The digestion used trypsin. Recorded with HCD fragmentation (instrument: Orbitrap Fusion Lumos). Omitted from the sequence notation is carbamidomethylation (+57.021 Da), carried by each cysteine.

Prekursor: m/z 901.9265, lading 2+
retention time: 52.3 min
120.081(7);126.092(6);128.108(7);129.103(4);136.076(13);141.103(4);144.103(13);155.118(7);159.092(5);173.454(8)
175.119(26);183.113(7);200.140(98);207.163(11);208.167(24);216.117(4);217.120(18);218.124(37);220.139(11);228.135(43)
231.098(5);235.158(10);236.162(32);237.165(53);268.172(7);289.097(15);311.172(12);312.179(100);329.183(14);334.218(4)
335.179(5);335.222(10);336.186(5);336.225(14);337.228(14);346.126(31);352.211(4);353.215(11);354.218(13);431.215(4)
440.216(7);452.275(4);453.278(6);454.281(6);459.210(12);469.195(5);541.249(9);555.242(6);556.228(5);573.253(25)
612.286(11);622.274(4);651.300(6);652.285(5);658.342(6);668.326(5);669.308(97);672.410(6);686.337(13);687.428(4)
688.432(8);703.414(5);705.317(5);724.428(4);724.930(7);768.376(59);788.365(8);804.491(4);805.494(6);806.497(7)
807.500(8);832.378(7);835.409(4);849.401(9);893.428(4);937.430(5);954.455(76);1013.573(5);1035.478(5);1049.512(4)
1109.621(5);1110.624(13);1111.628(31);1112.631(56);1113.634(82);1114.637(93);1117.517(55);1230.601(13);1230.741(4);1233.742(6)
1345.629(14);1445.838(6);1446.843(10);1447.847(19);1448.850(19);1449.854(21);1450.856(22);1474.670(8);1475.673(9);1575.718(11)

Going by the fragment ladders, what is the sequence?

The precursor at m/z 901.9265 with charge 2+ has a neutral mass of 1801.838 Da.

Series: y; read from: C-terminus; start: water plus a proton (19.018):
y1 175.119: +156.101 = R
y2 312.179: +137.060 = H
y4 541.249: +229.070 = a gap, perhaps D + N
y5 612.286: +71.037 = A
y6 669.308: +57.022 = G
y7 768.376: +99.068 = V
y8 954.455: +186.079 = W
y9 1117.517: +163.062 = Y
y10 1230.601: +113.084 = L/I
y11 1345.629: +115.028 = D
y12 1474.670: +129.041 = E
y13 1575.718: +101.048 = T
Interval from the last y ion to the full peptide (MH+): 227.13 = a gap, perhaps A + R, or L/I + N, or Q + V

b ladder, read from the N-terminal end, beginning with a proton (1.007):
b2 228.135: +227.128 = a gap, perhaps A + R, or L/I + N, or Q + V
b3 329.183: +101.048 = T
b5 573.253: +244.070 = a gap, perhaps D + E, or M(+15.99) + P
b6 686.337: +113.084 = L/I
b7 849.401: +163.064 = Y
b8 1035.478: +186.077 = W

The steps fix (227.128 Da)TEDLYWVGA(229.070 Da)HR, where a mass stands for residues that they leave open. Mass does not tell L from I, so L stands for either.

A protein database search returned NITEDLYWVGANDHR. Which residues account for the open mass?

227.128 = NI (calculated 227.127)
229.070 = ND (calculated 229.070)
Total: 1801.838 Da calculated, 1801.838 Da from the precursor.

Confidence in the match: 99%
Marked peaks: 136.08 = imm Y | 159.09 = imm W | 175.12 = y1+ | 200.14 = a2+ | 228.14 = b2+ | 231.10 = internal TE | 311.17 = b3-H2O+ | 312.18 = y2+ | 329.18 = b3+ | 346.13 = internal TED | 440.22 = b4-H2O+ | 459.21 = internal ITED | 541.25 = y4+ | 555.24 = b5-H2O+ | 556.23 = b5-NH3+ | 573.25 = b5+ | 612.29 = y5+ | 651.30 = y6-H2O+ | 652.29 = y6-NH3+ | 658.34 = a6+ | 668.33 = b6-H2O+ | 669.31 = y6+ | 686.34 = b6+ | 768.38 = y7+ | 788.37 = y13++ | 832.38 = b7-NH3+ | 849.40 = b7+ | 937.43 = y8-NH3+ | 954.46 = y8+ | 1035.48 = b8+ | 1117.52 = y9+ | 1230.60 = y10+ | 1345.63 = y11+ | 1474.67 = y12+ | 1475.67 = y12+ M+1 | 1575.72 = y13+